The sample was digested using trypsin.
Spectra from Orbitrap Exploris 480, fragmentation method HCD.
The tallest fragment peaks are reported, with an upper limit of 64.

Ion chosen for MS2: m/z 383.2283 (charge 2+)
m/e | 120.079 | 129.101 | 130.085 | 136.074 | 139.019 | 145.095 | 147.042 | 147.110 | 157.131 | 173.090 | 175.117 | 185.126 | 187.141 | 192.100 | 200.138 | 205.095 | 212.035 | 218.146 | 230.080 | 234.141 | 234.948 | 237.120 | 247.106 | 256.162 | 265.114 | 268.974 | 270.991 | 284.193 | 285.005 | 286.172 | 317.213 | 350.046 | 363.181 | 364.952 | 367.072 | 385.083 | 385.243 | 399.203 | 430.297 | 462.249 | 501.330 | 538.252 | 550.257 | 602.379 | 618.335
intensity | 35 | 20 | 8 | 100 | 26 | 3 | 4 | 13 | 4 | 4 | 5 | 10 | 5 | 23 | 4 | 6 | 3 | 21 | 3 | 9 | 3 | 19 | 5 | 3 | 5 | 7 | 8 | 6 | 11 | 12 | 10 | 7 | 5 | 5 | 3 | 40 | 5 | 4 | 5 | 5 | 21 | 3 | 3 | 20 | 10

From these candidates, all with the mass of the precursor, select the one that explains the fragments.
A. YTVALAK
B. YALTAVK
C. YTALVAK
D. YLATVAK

YTALVAK, labeled C.

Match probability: 0.99
Fragment annotation: {"129.101": "y1-H2O", "130.085": "y1-NH3", "136.074": "imm Y", "145.095": "int. TA-CO", "147.110": "y1", "157.131": "int. AL-CO", "173.090": "int. TA", "185.126": "int. AL", "200.138": "y2-H2O", "218.146": "y2", "237.120": "a2", "247.106": "b2-H2O", "265.114": "b2", "284.193": "int. ALV", "286.172": "int. TAL", "317.213": "y3", "430.297": "y4", "501.330": "y5", "602.379": "y6"}